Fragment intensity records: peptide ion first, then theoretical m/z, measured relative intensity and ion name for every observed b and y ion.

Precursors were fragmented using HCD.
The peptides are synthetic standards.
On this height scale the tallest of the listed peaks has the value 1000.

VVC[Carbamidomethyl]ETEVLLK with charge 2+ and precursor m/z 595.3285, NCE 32
147.11,113[y1] 199.14,308[b2] 260.20,113[y2]
359.17,69[b3] 373.28,145[y3] 472.35,126[y4]
496.26,229[y8²⁺] 545.79,49[y9²⁺] 601.39,70[y5]
702.44,300[y6] 718.31,10[b6] 831.48,314[y7]
991.51,1000[y8] 1090.58,95[y9]

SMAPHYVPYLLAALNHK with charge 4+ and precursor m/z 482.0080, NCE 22
147.11,10[y1] 219.08,167[b2] 262.62,6[b5²⁺]
284.17,8[y2] 290.12,24[b3] 291.67,37[y5²⁺]
327.19,79[y6²⁺] 344.15,11[b6²⁺] 380.56,50[y10³⁺]
383.73,80[y7²⁺] 393.68,11[b7²⁺] 398.21,38[y3]
440.27,11[y8²⁺] 442.21,56[b8²⁺] 511.30,75[y4]
513.62,409[y13³⁺] 523.74,72[b9²⁺] 524.23,34[b5]
545.97,223[y14³⁺] 569.65,1000[y15³⁺] 570.33,696[y10²⁺]
580.28,91[b10²⁺] 582.34,211[y5] 613.33,192[y16³⁺]
619.87,32[y11²⁺] 653.37,260[y6] 672.34,7[b12²⁺]
687.29,19[b6] 701.40,61[y12²⁺] 766.46,93[y7]
769.93,27[y13²⁺] 786.36,30[b7] 879.54,18[y8]
1046.48,75[b9] 1159.56,34[b10]

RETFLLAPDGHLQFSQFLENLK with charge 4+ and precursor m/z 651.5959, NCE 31
147.11,66[y1] 260.20,47[y2] 308.69,16[y5²⁺]
374.24,81[y3] 416.24,20[b7²⁺] 503.28,152[y4]
591.64,98[y15³⁺] 616.37,209[y5] 619.32,55[b11²⁺]
675.86,26[b12²⁺] 739.89,93[b13²⁺] 752.40,54[y12²⁺]
763.43,241[y6] 780.91,146[y13²⁺] 813.43,67[b14²⁺]
831.47,427[b7] 838.43,62[y14²⁺] 856.94,81[b15²⁺]
886.95,1000[y15²⁺] 891.49,108[y7] 920.97,59[b16²⁺]
978.53,77[y8] 1125.59,75[y9] 1253.65,73[y10]
1366.74,50[y11]

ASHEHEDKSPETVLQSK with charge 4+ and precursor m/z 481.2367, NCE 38
147.11,252[y1] 159.08,117[b2] 231.10,25[b6³⁺]
234.14,970[y2] 238.15,27[y4²⁺] 281.62,87[b5²⁺]
296.14,209[b3] 362.20,373[y3] 373.50,56[b10³⁺]
403.66,71[b7²⁺] 416.51,21[b11³⁺] 425.18,238[b4]
450.20,28[b12³⁺] 451.25,23[y8²⁺] 467.70,94[b8²⁺]
475.29,1000[y4] 562.24,160[b5] 574.36,287[y5]
624.27,33[b11²⁺] 674.79,29[b12²⁺] 675.40,303[y6]
691.28,160[b6] 804.45,69[y7] 806.31,266[b7]
901.50,109[y8] 934.40,94[b8] 1021.43,31[b9]

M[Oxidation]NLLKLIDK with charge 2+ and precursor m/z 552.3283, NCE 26
147.11,621[y1] 262.09,706[b2] 262.14,1000[y2]
375.17,953[b3] 375.22,316[y3] 421.79,52[y7²⁺]
478.81,66[y8²⁺] 479.28,77[b8²⁺] 488.25,171[b4]
488.31,448[y4] 616.40,480[y5] 729.49,957[y6]
956.61,152[y8] 957.54,521[b8]